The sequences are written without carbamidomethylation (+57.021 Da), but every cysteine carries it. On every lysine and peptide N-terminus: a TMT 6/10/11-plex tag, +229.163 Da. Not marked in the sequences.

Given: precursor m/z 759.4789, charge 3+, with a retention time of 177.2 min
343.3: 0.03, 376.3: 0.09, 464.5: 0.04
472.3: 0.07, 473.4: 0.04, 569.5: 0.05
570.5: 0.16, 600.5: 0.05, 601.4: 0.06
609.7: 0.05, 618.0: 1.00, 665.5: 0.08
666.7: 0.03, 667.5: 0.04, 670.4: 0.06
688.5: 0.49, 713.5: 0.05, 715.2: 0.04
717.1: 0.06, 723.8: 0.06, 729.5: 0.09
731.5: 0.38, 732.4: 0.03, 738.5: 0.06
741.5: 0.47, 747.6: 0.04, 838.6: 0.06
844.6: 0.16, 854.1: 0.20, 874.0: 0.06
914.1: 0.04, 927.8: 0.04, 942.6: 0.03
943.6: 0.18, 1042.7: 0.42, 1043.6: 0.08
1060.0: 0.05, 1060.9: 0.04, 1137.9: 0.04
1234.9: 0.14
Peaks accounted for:
* 376.3 = y1
* 570.5 = y3
* 927.8 = y4
* 464.5 = y4^2+
* 1137.9 = y6
* 569.5 = y6^2+
* 1234.9 = y7
* 618.0 = y7^2+
* 667.5 = y8^2+
* 717.1 = y9^2+
* 600.5 = b4
* 729.5 = b5
* 844.6 = b6
* 943.6 = b7
* 472.3 = b7^2+
* 1042.7 = b8
* 854.1 = b12^2+
* 1043.6 = b8 M+1
Call: GSLLEDVVPPIKPPK, 99%
Mods: only the fixed ones; Molecular formula: C98[13C]12H185N20[15N]3O27; Bonds covered: 9 of 14; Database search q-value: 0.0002; Protein's organism: Homo sapiens; Observed mass: 2275.415 Da

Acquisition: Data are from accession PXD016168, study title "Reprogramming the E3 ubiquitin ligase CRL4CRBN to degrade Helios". Taxonomy: Homo sapiens. The sample: run type: fraction series; strain: Jurkat; material: cells; health: T-cell acute lymphoblastic leukemia cell line; time: 4 hours; tmt channels: vehicle (DMSO) x3, ALV1 1 µM, ALV2 1 µM; fraction: 22. Proteolysis was carried out with trypsin. Instrument and fragmentation method: Orbitrap Fusion Lumos, CID. Fragment tolerance: 0.5 m/z.